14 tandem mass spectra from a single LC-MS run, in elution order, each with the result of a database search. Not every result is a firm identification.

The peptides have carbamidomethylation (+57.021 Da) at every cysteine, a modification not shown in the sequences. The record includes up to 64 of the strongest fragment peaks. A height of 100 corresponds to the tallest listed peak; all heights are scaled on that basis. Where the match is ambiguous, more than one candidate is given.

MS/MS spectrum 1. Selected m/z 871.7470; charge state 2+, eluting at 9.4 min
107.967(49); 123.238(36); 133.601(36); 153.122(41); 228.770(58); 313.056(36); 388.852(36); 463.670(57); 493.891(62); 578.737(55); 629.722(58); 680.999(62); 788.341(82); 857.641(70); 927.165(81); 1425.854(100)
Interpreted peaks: none made
Best hit: no confident match

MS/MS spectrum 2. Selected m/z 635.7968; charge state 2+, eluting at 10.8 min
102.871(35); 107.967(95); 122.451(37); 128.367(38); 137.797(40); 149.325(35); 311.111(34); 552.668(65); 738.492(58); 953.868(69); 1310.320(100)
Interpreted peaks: none made
Best hit: not identified

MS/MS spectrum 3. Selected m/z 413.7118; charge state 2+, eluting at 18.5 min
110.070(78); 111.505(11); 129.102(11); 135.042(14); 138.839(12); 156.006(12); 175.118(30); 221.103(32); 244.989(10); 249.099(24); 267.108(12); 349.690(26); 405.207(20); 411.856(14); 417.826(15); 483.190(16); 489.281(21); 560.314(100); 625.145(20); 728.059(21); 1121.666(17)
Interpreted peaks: 560.314 is y5+; 110.070 is H immonium; 175.118 is y1+; 249.099 is b2-H2O+; 489.281 is y4+; 267.108 is b2+
Best hit: EHATNVR
Probability correct: 60%

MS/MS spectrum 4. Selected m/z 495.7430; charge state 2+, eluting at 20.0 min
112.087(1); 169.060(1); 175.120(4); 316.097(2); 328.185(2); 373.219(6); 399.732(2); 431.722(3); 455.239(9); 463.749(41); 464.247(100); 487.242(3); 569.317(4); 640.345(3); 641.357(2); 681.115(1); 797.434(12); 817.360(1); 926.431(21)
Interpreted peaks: 797.434 is y8-CH4SO+; 373.219 is y3+; 175.120 is y1+; 569.317 is y5-NH3+; 640.345 is y6-NH3+; 316.097 is b3-H2O+; 112.087 is R-NH3 immonium; 169.060 is b2-H2O+
Best hit: EGM(ox)AGRPTR
Probability correct: 75%

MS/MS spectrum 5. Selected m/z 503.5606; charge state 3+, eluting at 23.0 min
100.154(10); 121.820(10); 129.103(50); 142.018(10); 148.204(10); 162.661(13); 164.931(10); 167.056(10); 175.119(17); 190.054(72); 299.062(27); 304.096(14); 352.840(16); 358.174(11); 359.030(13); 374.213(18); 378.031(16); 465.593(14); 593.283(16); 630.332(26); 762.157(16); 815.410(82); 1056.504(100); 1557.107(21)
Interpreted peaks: none made
Best hit: no confident match

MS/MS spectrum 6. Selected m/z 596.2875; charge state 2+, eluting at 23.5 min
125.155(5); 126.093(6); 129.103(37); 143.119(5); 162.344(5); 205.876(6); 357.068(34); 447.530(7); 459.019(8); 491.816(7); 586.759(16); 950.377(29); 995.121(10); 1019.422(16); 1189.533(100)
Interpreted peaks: 129.103 is y1-H2O+; 950.377 is y8+
Best hit: KIAEANCEEK
Probability correct: 60%

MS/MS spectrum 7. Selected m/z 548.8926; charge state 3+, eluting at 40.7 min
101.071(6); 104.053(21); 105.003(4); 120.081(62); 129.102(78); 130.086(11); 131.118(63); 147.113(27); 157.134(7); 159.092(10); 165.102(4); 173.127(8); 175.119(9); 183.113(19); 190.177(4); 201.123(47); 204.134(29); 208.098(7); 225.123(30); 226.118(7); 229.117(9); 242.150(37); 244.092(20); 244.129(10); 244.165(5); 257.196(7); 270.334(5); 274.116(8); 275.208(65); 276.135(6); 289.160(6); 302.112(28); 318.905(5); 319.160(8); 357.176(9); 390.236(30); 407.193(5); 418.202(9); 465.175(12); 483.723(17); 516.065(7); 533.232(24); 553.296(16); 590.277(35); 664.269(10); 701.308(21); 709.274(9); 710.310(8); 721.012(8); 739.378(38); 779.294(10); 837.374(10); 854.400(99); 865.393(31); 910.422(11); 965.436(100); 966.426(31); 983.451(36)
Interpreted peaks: 120.081 is F immonium; 533.232 is y4+; 104.053 is M immonium; 779.294 is y6+; 664.269 is y5+; 175.119 is y1+; 418.202 is y3+; 289.160 is y2+
Best hit: MDKFETNDMDENR
Probability correct: 90%
Chemical formula: C65H101N19O27S2; Precursor mass error: +0.2 ppm; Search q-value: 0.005
Another precursor seems to contribute: IQDWYDKK [z=2] - 147.113 is y1+; 242.150 is b2+; 275.208 is y2+; 357.176 is b3+; 390.236 is y3+; 553.296 is y4+; 739.378 is y5+; 854.400 is y6+

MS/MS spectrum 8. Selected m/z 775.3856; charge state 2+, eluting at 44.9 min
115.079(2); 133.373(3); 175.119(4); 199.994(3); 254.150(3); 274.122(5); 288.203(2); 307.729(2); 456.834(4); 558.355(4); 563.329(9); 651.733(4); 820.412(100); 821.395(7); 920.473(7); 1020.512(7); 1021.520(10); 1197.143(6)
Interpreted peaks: 820.412 is y7+; 563.329 is y5+; 274.122 is b2+; 175.119 is y1+
Best hit: ICAGQTVPCPPPPR
Probability correct: 90%
Chemical formula: C66H108N20O19S2; Precursor mass error: +1.6 ppm; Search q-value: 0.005

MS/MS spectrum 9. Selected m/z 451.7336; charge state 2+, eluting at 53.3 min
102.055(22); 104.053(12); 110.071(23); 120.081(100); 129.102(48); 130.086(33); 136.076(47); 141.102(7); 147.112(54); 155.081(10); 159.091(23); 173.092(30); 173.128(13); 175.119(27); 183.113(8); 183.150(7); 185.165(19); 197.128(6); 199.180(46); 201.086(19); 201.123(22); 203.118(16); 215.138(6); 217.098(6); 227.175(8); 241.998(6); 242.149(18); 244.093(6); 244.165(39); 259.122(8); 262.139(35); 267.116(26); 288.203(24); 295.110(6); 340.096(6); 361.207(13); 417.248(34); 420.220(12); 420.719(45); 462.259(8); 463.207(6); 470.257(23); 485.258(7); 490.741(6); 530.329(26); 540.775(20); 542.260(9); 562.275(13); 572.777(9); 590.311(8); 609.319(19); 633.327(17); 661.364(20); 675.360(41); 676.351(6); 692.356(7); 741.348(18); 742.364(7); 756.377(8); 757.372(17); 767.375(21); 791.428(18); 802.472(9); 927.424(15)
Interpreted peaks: none made
Best hit: no confident match

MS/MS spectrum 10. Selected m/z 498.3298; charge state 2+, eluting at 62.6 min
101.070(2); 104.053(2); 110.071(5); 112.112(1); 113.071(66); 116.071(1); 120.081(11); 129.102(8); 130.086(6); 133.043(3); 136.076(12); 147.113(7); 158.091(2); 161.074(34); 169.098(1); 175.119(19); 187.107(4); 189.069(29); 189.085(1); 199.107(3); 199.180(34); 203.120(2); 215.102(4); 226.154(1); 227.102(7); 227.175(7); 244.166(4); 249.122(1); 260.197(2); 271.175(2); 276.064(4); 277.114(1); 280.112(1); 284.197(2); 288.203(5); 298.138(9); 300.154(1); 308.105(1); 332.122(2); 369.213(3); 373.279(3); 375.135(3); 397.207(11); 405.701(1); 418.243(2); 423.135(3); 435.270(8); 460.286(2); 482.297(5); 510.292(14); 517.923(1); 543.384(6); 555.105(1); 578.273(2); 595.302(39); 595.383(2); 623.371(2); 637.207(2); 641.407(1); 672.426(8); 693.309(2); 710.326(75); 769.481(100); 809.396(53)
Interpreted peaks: 769.481 is y7+; 199.180 is a2+; 510.292 is PEAVL internal; 397.207 is PEAV internal; 298.138 is PEA internal; 129.102 is y1-H2O+; 672.426 is y6+; 147.113 is y1+; 227.175 is b2+; 543.384 is y5+; 130.086 is y1-NH3+; 373.279 is y3+; 623.371 is b6+; 595.383 is a6+; 260.197 is y2+; 284.197 is AVL internal; 300.154 is EAV internal
Best hit: IIPEAVLIK
Probability correct: 85%
Chemical formula: C48H86N10O12; Precursor mass error: +2.4 ppm; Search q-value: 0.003
Another precursor seems to contribute: GMVDCFIR [z=2] - 175.119 is y1+; 189.069 is b2+; 288.203 is y2+; 435.270 is y3+; 595.302 is y4+; 710.326 is y5+; 809.396 is y6+

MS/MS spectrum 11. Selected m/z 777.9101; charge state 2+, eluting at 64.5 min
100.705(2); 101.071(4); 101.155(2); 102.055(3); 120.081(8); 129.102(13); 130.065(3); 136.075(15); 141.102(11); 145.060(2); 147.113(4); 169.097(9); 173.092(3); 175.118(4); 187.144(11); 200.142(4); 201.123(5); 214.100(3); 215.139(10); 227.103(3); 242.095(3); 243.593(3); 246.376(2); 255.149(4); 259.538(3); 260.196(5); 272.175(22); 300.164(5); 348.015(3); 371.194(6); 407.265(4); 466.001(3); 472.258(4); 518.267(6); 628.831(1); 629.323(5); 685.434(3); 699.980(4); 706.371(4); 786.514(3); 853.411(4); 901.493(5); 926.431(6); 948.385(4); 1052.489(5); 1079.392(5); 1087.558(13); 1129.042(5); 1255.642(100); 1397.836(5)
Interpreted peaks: 1255.642 is y13+; 272.175 is a2+; 1087.558 is y11+; 129.102 is y1-H2O+; 141.102 is PA-CO internal; 169.097 is PA internal; 260.196 is y2+; 901.493 is y9+; 201.123 is VT internal; 147.113 is y1+; 685.434 is y7+; 173.092 is TA internal; 102.055 is E immonium
Best hit: WIPAGETDGPVTALK
Probability correct: 85%
Chemical formula: C71H111N17O22; Precursor mass error: -2.1 ppm; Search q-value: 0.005

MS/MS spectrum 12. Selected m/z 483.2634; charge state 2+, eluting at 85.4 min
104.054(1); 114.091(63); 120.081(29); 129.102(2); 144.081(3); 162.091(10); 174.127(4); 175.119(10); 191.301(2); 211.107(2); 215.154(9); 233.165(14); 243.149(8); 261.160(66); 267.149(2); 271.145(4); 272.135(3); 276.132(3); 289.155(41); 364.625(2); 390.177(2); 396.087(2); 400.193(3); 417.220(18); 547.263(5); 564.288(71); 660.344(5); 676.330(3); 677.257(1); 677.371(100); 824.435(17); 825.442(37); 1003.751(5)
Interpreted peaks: none made
Best hit: unknown

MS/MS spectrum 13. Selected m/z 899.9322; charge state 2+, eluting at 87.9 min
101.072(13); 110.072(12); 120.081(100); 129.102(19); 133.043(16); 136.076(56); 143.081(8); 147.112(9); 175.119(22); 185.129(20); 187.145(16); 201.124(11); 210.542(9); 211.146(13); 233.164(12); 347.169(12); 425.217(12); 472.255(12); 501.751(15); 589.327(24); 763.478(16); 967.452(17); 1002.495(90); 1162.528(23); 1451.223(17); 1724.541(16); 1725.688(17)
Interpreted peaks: none made
Best hit: unknown

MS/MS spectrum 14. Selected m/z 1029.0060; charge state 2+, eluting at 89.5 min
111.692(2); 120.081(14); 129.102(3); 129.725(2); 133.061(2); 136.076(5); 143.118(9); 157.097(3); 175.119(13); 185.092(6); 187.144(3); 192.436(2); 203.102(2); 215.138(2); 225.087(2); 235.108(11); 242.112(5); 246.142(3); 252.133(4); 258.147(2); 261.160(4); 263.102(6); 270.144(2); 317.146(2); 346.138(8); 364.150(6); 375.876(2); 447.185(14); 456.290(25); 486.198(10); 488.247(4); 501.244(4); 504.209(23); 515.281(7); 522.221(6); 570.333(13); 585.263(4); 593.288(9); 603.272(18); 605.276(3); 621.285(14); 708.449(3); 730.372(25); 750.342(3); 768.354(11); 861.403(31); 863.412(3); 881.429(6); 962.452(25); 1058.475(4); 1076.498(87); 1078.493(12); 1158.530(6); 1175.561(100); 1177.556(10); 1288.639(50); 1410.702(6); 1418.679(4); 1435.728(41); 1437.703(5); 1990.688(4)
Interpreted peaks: none made
Best hit: not identified

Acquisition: The sample analysed here came from Drosophila melanogaster. Proteolysis was carried out with trypsin. The spectra were recorded on Q Exactive.